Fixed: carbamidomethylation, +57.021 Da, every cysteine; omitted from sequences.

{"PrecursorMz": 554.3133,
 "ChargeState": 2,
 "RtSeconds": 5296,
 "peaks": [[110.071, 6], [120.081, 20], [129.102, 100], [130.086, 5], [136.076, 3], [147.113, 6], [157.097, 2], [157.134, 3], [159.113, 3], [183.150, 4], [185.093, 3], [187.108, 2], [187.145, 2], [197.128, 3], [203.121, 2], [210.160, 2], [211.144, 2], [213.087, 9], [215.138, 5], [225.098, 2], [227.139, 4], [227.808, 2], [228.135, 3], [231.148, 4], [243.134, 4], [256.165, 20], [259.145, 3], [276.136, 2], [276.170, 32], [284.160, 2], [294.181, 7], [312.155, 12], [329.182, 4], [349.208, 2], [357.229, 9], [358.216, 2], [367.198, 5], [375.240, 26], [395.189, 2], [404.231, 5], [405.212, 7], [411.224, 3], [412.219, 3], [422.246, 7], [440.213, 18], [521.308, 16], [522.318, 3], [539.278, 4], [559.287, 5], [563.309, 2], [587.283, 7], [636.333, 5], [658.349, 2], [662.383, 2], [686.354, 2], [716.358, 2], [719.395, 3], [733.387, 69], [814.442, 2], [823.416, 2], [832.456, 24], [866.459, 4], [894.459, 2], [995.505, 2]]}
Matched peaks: 147.113 (y1+ +K), 294.181 (y2+ +F), 521.308 (y4+ +VQ), 636.333 (y5+ +D), 733.387 (y6+ +P), 367.198 (y6++), 832.456 (y7+ +V), 276.170 (b2+ +FK), 375.240 (b3+ +V), 814.442 (b7+), 129.102 (y1-H2O+), 130.086 (y1-NH3+), 404.231 (y3-H2O+), 405.212 (y3-NH3+), 716.358 (y6-NH3+), 259.145 (b2-NH3+), 357.229 (b3-H2O+), 358.216 (b3-NH3+), 228.135 (b4-NH3++), 185.093 (int(PD-CO)), 197.128 (int(VP)), 213.087 (int(PD)), 276.136 (int(QF)), 312.155 (int(VPD)), 411.224 (int(VPDV)), 440.213 (int(PDVQ)), 587.283 (int(PDVQF)), 120.081 (F immonium)
Suggested sequence: FKVPDVQFK
Reliability: 0.99
Molecular formula: C54H82N12O13
Calculated monoisotopic mass: 1106.6124 Da
Mass error: -0.3 ppm
Cleavages seen: 6 of 8
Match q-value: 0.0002
Protein's organism: Mus musculus

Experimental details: Sample: Mus musculus. Enzyme used for proteolysis: trypsin. Data were collected with HCD fragmentation on Orbitrap Exploris 480.